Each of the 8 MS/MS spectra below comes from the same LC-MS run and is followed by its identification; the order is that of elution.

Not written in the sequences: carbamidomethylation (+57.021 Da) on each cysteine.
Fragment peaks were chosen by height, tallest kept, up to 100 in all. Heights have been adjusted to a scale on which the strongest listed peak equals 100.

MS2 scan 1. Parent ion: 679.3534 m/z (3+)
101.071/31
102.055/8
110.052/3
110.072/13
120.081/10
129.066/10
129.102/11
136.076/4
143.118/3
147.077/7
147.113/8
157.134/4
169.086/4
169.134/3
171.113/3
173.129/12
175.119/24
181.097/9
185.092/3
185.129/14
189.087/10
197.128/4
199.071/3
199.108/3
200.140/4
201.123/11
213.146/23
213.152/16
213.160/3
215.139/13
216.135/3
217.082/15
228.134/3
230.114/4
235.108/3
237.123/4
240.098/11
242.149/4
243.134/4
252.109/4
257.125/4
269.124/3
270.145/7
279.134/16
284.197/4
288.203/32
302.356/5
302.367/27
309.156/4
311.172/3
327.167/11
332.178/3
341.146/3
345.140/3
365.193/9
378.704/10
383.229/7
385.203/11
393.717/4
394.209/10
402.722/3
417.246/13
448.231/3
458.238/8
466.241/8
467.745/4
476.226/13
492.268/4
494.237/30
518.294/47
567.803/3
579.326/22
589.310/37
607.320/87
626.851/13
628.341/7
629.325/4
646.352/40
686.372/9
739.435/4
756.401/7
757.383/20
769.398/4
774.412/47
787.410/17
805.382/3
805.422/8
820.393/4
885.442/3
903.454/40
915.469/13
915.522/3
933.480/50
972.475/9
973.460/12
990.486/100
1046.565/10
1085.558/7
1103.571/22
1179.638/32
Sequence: ELNHIPTQISEQQTELR 99%
Labelled peaks:
101.071  imm. Q
102.055  a1
110.072  imm. H
171.113  int. PT-CO
173.129  int. IS-CO
175.119  y1
181.097  int. PT-H2O
189.087  int. SE-CO
199.071  int. SE-H2O
199.108  int. PT
200.140  int. LN-CO
201.123  int. IS
215.139  a2
217.082  int. SE
228.134  int. LN
230.114  int. TQ
242.149  int. QI
243.134  b2
252.109  int. NH
257.125  int. QQ
288.203  y2
309.156  int. PTQ-H2O
327.167  int. PTQ
345.140  int. SEQ
365.193  int. LNH
378.704  y6-H2O++
394.209  b7-H2O++
417.246  y3
458.238  b8-H2O++
466.241  a4
476.226  b4-H2O
494.237  b4
518.294  y4
579.326  a5
589.310  b5-H2O
607.320  b5
628.341  y5-H2O
629.325  y5-NH3
646.352  y5
756.401  y6-H2O
757.383  y6-NH3
774.412  y6
787.410  b7-H2O
805.422  b7
885.442  y7-H2O
903.454  y7
915.469  b8-H2O
933.480  b8
972.475  y8-H2O
973.460  y8-NH3
990.486  y8
1046.565  b9
1085.558  y9-H2O
1103.571  y9

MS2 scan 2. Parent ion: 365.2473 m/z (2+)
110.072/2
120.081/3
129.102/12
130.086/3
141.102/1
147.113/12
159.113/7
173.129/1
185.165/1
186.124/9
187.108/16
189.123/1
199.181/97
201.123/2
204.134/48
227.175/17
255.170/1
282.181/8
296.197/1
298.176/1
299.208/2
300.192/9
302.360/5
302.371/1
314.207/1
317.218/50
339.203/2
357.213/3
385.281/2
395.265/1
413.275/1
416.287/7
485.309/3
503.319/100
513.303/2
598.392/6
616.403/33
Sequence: LLSVLGK 99%
Labelled peaks:
129.102  y1-H2O
130.086  y1-NH3
147.113  y1
173.129  int. LS-CO
186.124  y2-H2O
187.108  y2-NH3
199.181  a2
201.123  int. LS
204.134  y2
227.175  b2
296.197  b3-H2O
299.208  y3-H2O
300.192  y3-NH3
314.207  b3
317.218  y3
357.213  int. SVLG
385.281  a4
395.265  b4-H2O
413.275  b4
416.287  y4
485.309  y5-H2O
503.319  y5
598.392  y6-H2O
616.403  y6

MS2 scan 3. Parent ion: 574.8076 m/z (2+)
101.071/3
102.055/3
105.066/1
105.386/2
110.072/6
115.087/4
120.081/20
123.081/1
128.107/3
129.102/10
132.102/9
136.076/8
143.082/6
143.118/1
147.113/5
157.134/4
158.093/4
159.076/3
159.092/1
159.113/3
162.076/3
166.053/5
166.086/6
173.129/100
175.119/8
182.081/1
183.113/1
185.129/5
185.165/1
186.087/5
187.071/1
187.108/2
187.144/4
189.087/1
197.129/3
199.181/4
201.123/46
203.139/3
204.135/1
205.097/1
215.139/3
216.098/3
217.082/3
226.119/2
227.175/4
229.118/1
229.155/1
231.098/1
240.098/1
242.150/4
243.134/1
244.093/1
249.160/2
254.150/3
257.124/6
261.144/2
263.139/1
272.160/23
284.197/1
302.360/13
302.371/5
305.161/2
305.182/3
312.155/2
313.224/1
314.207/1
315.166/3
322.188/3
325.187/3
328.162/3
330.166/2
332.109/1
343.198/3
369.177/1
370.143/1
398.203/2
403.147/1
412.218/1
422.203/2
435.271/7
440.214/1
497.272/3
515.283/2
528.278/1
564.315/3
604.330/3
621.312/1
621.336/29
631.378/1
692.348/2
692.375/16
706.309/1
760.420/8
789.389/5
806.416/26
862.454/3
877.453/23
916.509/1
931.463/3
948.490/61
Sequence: SIAANAGELFR 99%
Labelled peaks:
102.055  imm. E
115.087  int. AA-CO
120.081  imm. F
143.082  int. AA
157.134  int. IA-CO
158.093  y1-NH3
159.076  int. GE-CO
173.129  a2
175.119  y1
183.113  b2-H2O
185.129  int. IA
186.087  int. AN
187.071  int. GE
201.123  b2
215.139  int. EL-CO
243.134  int. EL
254.150  b3-H2O
257.124  int. AAN
272.160  b3
305.161  y2-NH3
322.188  y2
325.187  b4-H2O
328.162  int. AANA
343.198  b4
435.271  y3
440.214  b5-NH3
528.278  b6
564.315  y4
621.336  y5
692.375  y6
789.389  y7-NH3
806.416  y7
877.453  y8
931.463  y9-NH3
948.490  y9

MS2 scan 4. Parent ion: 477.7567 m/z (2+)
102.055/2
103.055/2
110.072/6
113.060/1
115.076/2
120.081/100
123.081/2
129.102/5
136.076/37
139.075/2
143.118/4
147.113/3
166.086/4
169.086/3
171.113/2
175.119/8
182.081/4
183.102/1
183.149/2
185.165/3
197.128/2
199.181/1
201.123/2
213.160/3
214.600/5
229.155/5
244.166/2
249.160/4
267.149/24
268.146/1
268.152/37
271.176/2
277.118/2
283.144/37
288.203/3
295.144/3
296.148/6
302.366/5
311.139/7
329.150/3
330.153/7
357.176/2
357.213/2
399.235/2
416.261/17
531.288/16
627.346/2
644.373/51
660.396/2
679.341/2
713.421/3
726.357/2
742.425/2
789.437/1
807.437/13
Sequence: FYLDQLR 99%
Labelled peaks:
120.081  imm. F
136.076  imm. Y
175.119  y1
271.176  y2-NH3
283.144  a2
288.203  y2
311.139  b2
357.176  int. LDQ
399.235  y3-NH3
416.261  y3
531.288  y4
627.346  y5-NH3
644.373  y5
807.437  y6

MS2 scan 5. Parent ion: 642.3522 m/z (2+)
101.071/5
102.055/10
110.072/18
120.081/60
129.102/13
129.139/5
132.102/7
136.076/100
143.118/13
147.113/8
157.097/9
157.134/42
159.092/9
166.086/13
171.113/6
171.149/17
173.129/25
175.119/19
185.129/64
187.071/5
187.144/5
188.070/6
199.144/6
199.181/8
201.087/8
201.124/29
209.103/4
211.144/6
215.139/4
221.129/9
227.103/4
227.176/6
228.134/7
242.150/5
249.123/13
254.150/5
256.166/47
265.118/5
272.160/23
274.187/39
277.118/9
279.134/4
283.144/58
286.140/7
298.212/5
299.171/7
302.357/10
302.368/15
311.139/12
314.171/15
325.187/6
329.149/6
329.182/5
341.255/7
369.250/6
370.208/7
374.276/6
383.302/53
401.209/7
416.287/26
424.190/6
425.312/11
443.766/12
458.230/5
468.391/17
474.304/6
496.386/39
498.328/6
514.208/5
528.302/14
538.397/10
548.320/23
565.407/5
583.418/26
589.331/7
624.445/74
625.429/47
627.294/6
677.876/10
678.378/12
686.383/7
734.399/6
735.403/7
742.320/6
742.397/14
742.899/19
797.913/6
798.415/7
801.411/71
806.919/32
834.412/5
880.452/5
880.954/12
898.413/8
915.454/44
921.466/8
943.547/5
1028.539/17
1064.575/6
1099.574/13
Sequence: ALAINPDDVISR 99%
Labelled peaks:
157.134  a2
175.119  y1
185.129  b2
256.166  b3
298.212  int. LAI
299.171  int. AIN
325.187  int. INP
341.255  a4
369.250  b4
401.209  y7++
458.230  y8++
474.304  y4
589.331  y5
801.411  y7
915.454  y8
1028.539  y9
1099.574  y10

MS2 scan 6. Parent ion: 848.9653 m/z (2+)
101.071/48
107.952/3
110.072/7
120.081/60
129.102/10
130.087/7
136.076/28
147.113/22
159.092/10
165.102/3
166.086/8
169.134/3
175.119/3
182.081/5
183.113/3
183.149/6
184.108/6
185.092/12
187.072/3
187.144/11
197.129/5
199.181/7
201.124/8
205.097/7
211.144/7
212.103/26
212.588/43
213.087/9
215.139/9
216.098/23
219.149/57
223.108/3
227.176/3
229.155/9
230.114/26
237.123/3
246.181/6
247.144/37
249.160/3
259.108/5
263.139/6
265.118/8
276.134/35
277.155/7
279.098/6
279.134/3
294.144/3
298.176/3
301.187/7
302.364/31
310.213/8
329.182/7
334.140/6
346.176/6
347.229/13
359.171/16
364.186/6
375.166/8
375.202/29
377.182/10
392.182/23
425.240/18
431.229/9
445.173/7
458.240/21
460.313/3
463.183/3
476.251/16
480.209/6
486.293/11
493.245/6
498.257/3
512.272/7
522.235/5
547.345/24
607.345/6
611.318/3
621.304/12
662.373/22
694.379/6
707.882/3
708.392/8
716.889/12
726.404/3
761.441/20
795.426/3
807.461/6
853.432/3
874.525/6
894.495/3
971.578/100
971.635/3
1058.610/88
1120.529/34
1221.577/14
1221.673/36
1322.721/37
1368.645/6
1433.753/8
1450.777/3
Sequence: VFQTYSPIVDSITVK 99%
Labelled peaks:
101.071  imm. Q
120.081  imm. F
129.102  y1-H2O
130.087  y1-NH3
136.076  imm. Y
147.113  y1
183.113  int. SI-H2O
183.149  int. PI-CO
185.092  int. SP
187.144  int. IT-CO
197.129  int. IT-H2O
201.124  int. SI
211.144  int. PI
212.103  int. QT-H2O
215.139  int. IT
219.149  a2
229.155  y2-NH3
230.114  int. QT
237.123  int. TY-CO
246.181  y2
247.144  b2
265.118  int. TY
276.134  int. FQ
298.176  int. SPI
310.213  int. PIV
347.229  y3
359.171  int. FQT-H2O
375.202  b3
377.182  int. FQT
425.240  int. PIVD
458.240  b4-H2O
460.313  y4
476.251  b4
480.209  int. QTYS
486.293  y9++
512.272  int. PIVDS
547.345  y5
621.304  b5-H2O
662.373  y6
716.889  y13-H2O++
761.441  y7
874.525  y8
971.578  y9
1058.610  y10
1221.673  y11
1322.721  y12
1450.777  y13

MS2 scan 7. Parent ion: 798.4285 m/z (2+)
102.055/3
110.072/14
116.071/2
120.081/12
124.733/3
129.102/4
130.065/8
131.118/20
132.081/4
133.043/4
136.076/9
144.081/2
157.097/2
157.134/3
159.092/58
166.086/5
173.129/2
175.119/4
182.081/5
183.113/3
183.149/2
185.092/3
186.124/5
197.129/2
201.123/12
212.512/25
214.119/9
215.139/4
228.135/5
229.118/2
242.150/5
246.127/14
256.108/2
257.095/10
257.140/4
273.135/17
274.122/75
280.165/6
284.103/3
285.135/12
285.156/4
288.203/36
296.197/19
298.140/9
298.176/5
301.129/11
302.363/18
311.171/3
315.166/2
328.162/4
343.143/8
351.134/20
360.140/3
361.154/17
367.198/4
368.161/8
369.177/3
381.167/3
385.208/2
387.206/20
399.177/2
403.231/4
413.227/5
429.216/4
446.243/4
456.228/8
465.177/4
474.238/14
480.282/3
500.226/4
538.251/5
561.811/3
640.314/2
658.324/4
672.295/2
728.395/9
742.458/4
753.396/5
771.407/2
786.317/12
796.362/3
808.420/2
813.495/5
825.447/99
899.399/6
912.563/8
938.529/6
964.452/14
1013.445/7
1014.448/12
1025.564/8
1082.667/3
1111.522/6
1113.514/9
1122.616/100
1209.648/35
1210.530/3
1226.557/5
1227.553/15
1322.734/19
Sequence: LCLSPSLPPVEDIR 99%
Labelled peaks:
102.055  imm. E
133.043  imm. C(cam)
157.097  int. SP-CO
173.129  int. LS-CO
175.119  y1
183.113  int. LS-H2O
185.092  int. SP
197.129  int. PV
201.123  int. LS
229.118  int. VE
246.127  a2
274.122  b2
280.165  int. LSP-H2O
288.203  y2
298.176  int. LSP
343.143  int. CLS-H2O
361.154  int. CLS
385.208  int. LSPS
387.206  b3
403.231  y3
413.227  y7++
446.243  a4
456.228  b4-H2O
474.238  b4
538.251  int. PPVED
561.811  y10++
640.314  b6-H2O
658.324  b6
728.395  y6
753.396  b7-H2O
771.407  b7
808.420  y7-NH3
825.447  y7
938.529  y8
1025.564  y9
1122.616  y10
1209.648  y11
1322.734  y12

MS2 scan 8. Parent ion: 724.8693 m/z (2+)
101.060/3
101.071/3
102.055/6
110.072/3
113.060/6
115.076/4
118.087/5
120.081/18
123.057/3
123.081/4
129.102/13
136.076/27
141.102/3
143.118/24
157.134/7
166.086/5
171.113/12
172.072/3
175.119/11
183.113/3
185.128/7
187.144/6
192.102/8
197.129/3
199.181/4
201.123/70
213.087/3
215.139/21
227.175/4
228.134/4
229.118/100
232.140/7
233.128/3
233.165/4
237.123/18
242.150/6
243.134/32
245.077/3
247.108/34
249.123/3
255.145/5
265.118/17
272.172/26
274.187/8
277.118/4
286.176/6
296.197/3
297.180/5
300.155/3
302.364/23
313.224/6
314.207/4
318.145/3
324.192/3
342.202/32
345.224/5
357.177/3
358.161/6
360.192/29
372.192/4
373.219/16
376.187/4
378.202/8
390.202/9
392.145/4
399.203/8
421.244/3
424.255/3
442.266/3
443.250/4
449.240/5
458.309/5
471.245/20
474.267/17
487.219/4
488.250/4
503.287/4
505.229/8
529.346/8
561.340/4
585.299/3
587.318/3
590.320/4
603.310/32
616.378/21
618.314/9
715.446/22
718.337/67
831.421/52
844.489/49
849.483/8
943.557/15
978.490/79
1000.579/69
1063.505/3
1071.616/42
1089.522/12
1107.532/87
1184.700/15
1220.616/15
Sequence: DLIEFIDETTPR 99%
Labelled peaks:
102.055  imm. E
120.081  imm. F
175.119  y1
199.181  int. LI-CO
201.123  a2
215.139  int. IE-CO
227.175  int. LI
229.118  b2
243.134  int. IE
245.077  int. DE
249.123  int. EF-CO
255.145  y2-NH3
272.172  y2
277.118  int. EF
300.155  int. TTP
314.207  a3
324.192  b3-H2O
342.202  b3
358.161  int. IDE
372.192  int. IEF-H2O
373.219  y3
376.187  int. FID
390.202  int. IEF
443.250  a4
471.245  b4
474.267  y4
503.287  int. LIEF
505.229  int. EFID
585.299  y5-H2O
590.320  a5
603.310  y5
618.314  b5
718.337  y6
831.421  y7
978.490  y8
1089.522  y9-H2O
1107.532  y9
1220.616  y10
Probably mixed in: YTLAGVEVSALLGR, 2+, precursor 724.91. Ions: y2 232.140, b2 265.118, y3 345.224, b3 378.202, b4 449.240, y4 458.309, y5 529.346, y6 616.378, y7 715.446, y8 844.489, y9 943.557, y10 1000.579, y11 1071.616, y12 1184.700

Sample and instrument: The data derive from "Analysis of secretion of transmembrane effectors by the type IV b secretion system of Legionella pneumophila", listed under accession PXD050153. The sample was sourced from Legionella pneumophila. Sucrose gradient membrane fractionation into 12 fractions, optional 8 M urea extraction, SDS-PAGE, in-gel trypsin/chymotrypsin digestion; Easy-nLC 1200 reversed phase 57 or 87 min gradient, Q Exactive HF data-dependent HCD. Protein cleavage by trypsin. Precursors were fragmented using HCD.